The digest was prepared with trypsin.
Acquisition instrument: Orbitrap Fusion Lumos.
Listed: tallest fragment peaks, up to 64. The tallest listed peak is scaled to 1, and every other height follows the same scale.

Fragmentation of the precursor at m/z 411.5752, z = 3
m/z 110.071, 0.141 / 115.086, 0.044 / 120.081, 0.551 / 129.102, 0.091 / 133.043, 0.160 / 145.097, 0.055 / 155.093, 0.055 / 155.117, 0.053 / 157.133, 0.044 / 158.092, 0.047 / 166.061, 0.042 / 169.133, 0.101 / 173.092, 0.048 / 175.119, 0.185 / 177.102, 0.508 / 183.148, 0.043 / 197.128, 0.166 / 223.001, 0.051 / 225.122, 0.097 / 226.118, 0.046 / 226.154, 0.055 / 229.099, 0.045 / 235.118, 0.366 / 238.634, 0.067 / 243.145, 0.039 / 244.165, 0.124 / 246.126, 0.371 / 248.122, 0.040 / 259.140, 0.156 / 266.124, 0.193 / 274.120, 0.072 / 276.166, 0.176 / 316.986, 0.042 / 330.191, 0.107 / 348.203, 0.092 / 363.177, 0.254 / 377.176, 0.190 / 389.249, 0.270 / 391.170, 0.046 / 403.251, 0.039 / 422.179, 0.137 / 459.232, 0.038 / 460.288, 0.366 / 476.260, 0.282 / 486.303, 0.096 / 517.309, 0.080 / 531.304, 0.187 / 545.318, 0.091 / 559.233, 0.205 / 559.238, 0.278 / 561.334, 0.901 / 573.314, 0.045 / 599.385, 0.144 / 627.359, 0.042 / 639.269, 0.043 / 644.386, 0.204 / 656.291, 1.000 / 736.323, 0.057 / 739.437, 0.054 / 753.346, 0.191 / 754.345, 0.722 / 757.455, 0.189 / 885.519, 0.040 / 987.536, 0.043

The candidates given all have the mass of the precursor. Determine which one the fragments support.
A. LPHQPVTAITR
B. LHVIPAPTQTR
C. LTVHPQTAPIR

LPHQPVTAITR, choice A.

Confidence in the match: firm
Matched peaks:
* 175.119 = y1
* 276.166 = y2
* 389.249 = y3
* 460.288 = y4
* 561.334 = y5
* 757.455 = y7
* 885.519 = y8
* 348.203 = b3
* 476.260 = b4
* 238.634 = b4++
* 573.314 = b5
* 158.092 = y1-NH3
* 259.140 = y2-NH3
* 330.191 = b3-H2O
* 459.232 = b4-NH3
* 183.148 = a2
* 545.318 = a5
* 363.177 = int. PHQ
* 110.071 = imm. H